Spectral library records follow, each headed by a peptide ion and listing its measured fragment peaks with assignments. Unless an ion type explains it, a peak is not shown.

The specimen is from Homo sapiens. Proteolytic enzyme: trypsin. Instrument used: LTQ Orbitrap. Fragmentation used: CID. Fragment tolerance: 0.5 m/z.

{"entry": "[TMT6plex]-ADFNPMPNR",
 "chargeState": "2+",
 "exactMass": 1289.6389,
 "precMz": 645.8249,
 "peakList": [[273.1, 4, "a1"], [301.2, 10, "b1"], [369.0, 22, "y3-NH3"], [386.2, 8, "y3"], [416.2, 83, "b2"], [417.2, 5, "b2 M+1"], [563.3, 11, "b3"], [614.2, 36, "y5"], [615.2, 7, "y5 M+1"], [637.2, 54, "prec-H2O++"], [677.3, 44, "b4"], [678.4, 10, "b4 M+1"], [711.3, 5, "y6-NH3"], [728.3, 9, "y6"], [774.2, 8, "b5"], [875.5, 100, "y7"], [876.5, 22, "y7 M+1"], [905.4, 46, "b6"], [906.5, 14, "b6 M+1"], [1116.5, 12, "b8"], [1117.5, 4, "b8 M+1"]]}
Assignment confidence: near certain, 99%

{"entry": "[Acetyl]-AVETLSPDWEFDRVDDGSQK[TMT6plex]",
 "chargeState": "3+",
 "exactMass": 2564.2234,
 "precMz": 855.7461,
 "peakList": [[376.1, 2, "y1"], [425.1, 9, "b4-H2O"], [426.1, 2, "b4-H2O M+1"], [443.1, 4, "b4"], [538.2, 15, "b5-H2O"], [539.3, 3, "b5-H2O M+1"], [556.2, 7, "b5"], [557.3, 1, "b5 M+1"], [643.2, 10, "b6"], [644.2, 4, "b6 M+1"], [648.3, 3, "y4"], [812.4, 9, "y19-H2O+++ or y19-NH3+++"], [818.4, 8, "y19+++"], [844.1, 11, "b14++"], [878.3, 2, "y6"], [962.3, 71, "y14++"], [996.9, 8, "y15-NH3++ or y15-H2O++"], [1005.9, 100, "y15++"], [1061.9, 4, "y16++"], [1113.0, 11, "y17++"]]}
Assignment confidence: near certain, 99%

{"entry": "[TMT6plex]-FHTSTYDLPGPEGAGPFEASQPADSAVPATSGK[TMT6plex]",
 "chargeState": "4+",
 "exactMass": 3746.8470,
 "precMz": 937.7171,
 "peakList": [[376.2, 4, "y1"], [395.5, 35, "y6++"], [433.2, 21, "y2"], [434.2, 5, "y2 M+1"], [444.7, 6, "y7++"], [520.2, 12, "y3"], [521.2, 3, "y3 M+1"], [541.5, 27, "b7++"], [597.6, 25, "b8++"], [621.3, 10, "y4"], [622.3, 3, "y4 M+1"], [675.0, 7, "b10++"], [692.5, 4, "y5"], [771.4, 10, "y6-H2O"], [772.5, 5, "y6-H2O M+1"], [789.3, 100, "y6"], [816.5, 4, "b13++"], [852.2, 33, "b14++"], [880.4, 6, "b15++"], [888.4, 8, "y7"], [929.2, 4, "b16++"], [1194.6, 7, "b8"], [1195.5, 5, "b8 M+1"], [1201.8, 13, "b21-NH3++"], [1480.5, 97, "b27++"]]}
Assignment confidence: near certain, 99%

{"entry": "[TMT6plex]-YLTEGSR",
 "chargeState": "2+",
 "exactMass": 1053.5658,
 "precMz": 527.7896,
 "peakList": [[158.1, 7, "y1-NH3"], [175.1, 13, "y1"], [245.2, 4, "y2-NH3"], [301.2, 5, "y3-H2O"], [302.2, 7, "y3-NH3"], [319.2, 77, "y3"], [365.2, 12, "a1"], [393.2, 20, "b1"], [448.2, 8, "y4"], [478.5, 7, "a2"], [488.4, 6, "b2-H2O"], [506.1, 61, "b2"], [518.9, 66, "prec-H2O++"], [549.2, 15, "y5"], [589.2, 8, "b3-H2O"], [607.4, 15, "b3"], [662.4, 19, "y6"], [718.5, 8, "b4-H2O"], [736.6, 100, "b4"], [793.5, 15, "b5"], [794.5, 6, "b5 M+1"], [862.4, 7, "b6-H2O"], [880.6, 31, "b6"]]}
Assignment confidence: near certain, 99%

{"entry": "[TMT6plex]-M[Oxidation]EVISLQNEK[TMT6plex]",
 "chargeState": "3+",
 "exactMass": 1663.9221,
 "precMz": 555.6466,
 "peakList": [[376.2, 24, "y1"], [377.2, 3, "b1"], [430.7, 3, "y5++"], [505.2, 50, "y2"], [581.0, 100, "b8++"], [645.8, 15, "b9++"]]}
Assignment confidence: very likely, 95%